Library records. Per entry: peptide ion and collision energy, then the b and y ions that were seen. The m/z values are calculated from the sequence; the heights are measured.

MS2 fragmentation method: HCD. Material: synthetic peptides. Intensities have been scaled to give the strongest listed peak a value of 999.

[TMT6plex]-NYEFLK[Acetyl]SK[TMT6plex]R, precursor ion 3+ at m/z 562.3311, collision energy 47
175.119	719 = y1+
344.213	569 = b1+
507.276	460 = b2+
525.337	100 = y6++
619.409	50 = y3+
636.319	999 = b3+
671.390	40 = y8++
783.387	370 = b4+
789.514	60 = y4+
896.472	140 = b5+
902.598	50 = y5+
1178.709	50 = y7+

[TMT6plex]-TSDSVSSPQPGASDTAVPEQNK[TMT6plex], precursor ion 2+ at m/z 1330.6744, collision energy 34
331.218	40 = b1+
376.276	80 = y1+
490.319	80 = y2+
533.277	250 = b3+
618.377	100 = y3+
620.309	70 = b4+
719.377	130 = b5+
771.902	30 = y13++
806.409	140 = b6+
844.473	999 = y5+
893.441	240 = b7+
943.541	100 = y6+
1014.578	40 = y7+
1115.626	120 = y8+
1118.553	300 = b9+
1317.685	60 = y10+
1343.664	50 = b12+
1430.696	30 = b13+
1542.796	170 = y13+
1545.723	60 = b14+
1717.808	40 = b16+
1816.876	60 = b17+

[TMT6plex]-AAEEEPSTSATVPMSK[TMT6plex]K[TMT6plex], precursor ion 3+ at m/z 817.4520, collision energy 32
301.207	80 = b1+
372.244	70 = b2+
376.276	130 = y1+
410.786	40 = y3++
501.287	170 = b3+
524.833	859 = y5++
574.367	120 = y6++
624.891	70 = y7++
630.330	190 = b4+
703.926	30 = y9++
733.534	40 = y2+
759.372	809 = b5+
820.566	110 = y3+
846.492	130 = y12++
856.425	40 = b6+
943.457	70 = b7+
951.606	50 = y4+
1044.505	60 = b8+
1048.659	999 = y5+
1248.775	70 = y7+
1303.621	60 = b11+

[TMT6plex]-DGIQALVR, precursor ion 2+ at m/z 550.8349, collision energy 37
175.119	949 = y1+
274.187	70 = y2+
345.197	280 = b1+
387.271	40 = y3+
402.219	140 = b2+
458.309	70 = y4+
515.303	360 = b3+
586.367	100 = y5+
643.361	549 = b4+
699.451	40 = y6+
714.398	999 = b5+
756.473	669 = y7+
827.482	539 = b6+
926.551	160 = b7+

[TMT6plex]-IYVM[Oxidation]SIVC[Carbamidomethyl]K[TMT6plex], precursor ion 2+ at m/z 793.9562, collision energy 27
343.254	999 = b1+
376.276	260 = y1+
491.767	10 = y6++
506.318	500 = b2+
536.306	440 = y2+
605.386	460 = b3+
635.375	370 = y3+
748.459	270 = y4+
752.421	180 = b4+
835.491	260 = y5+
839.453	80 = b5+
952.538	100 = b6+
982.526	160 = y6+
1051.606	110 = b7+
1081.595	100 = y7+
1211.637	30 = b8+
1244.658	230 = y8+

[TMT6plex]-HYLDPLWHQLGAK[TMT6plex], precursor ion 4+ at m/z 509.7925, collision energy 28
184.118	20 = b1++
265.650	110 = b2++
322.192	110 = b3++
367.229	360 = b1+
373.242	20 = y5++
376.276	140 = y1+
379.705	999 = b4++
426.922	270 = y9+++
428.232	60 = b5++
431.231	30 = b8+++
441.772	130 = y6++
447.313	80 = y2+
465.264	30 = y10+++
473.917	180 = b9+++
484.774	30 = b6++
504.334	400 = y3+
511.612	40 = b10+++
530.292	340 = b2+
530.619	20 = b11+++
534.811	190 = y7++
591.353	80 = y8++
617.418	270 = y4+
639.880	859 = y9++
643.377	70 = b3+
646.343	40 = b8++
697.393	310 = y10++
710.372	20 = b9++
745.477	110 = y5+
753.935	40 = y11++
758.403	260 = b4+
882.536	50 = y6+
968.540	20 = b6+
1154.620	20 = b7+

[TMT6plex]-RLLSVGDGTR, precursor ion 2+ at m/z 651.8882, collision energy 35
175.119	350 = y1+
276.167	10 = y2+
333.188	999 = y3+
386.271	130 = b1+
448.215	10 = y4+
485.798	180 = b7++
499.355	20 = b2+
505.237	20 = y5+
514.309	30 = b8++
604.305	20 = y6+
691.337	40 = y7+
699.471	30 = b4+
804.421	50 = y8+
855.561	10 = b6+
917.505	120 = y9+
970.588	390 = b7+
1027.610	20 = b8+

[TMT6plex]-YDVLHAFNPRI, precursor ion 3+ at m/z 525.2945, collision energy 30
385.256	140 = y3+
393.234	20 = b1+
427.735	869 = y7++
429.240	989 = b5++
464.758	440 = b6++
484.277	50 = y8++
499.299	170 = y4+
508.260	470 = b2+
533.811	140 = y9++
538.292	50 = b7++
595.314	100 = b8++
607.329	549 = b3+
646.367	559 = y5+
717.404	849 = y6+
720.413	999 = b4+
854.463	150 = y7+
857.472	10 = b5+